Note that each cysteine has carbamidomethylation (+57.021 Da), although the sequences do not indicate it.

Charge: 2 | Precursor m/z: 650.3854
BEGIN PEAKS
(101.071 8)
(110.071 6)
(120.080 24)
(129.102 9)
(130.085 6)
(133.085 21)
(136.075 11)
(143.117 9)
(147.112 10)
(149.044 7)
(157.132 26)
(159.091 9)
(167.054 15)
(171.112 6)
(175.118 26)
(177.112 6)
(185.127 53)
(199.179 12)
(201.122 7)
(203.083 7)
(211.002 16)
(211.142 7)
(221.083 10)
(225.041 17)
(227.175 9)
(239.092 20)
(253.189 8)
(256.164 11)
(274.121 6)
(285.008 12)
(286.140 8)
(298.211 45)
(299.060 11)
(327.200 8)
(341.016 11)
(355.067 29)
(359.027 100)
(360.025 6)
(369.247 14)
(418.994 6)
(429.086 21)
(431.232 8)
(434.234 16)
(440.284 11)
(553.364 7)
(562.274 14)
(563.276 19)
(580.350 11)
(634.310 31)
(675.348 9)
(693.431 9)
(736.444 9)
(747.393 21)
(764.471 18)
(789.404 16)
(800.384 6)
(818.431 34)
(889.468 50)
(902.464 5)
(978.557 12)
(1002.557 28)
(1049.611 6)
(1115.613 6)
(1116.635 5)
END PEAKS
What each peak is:
175.118 y1 +R
434.234 y4 +GTT
563.276 y5 +E
634.310 y6 +A
747.393 y7 +L
818.431 y8 +A
889.468 y9 +A
1002.557 y10 +L
185.127 b2 +AL
298.211 b3 +L
553.364 b6 +LAA
157.132 a2
256.164 internal-LAA
327.200 internal-AALA
369.247 internal-LLAA
Hits: {"ALLLAALAEGTTR": "99%"}
Modified residues: none; Elemental formula: C57H102N16O18; Cleavages seen: 9 of 12; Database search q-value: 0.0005; Precursor neutral mass: 1298.756 Da; Stretches of unproven order: A1-L2, G10-T12

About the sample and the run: Digestion was done with trypsin. Measurements were performed with Q Exactive HF-X as the instrument.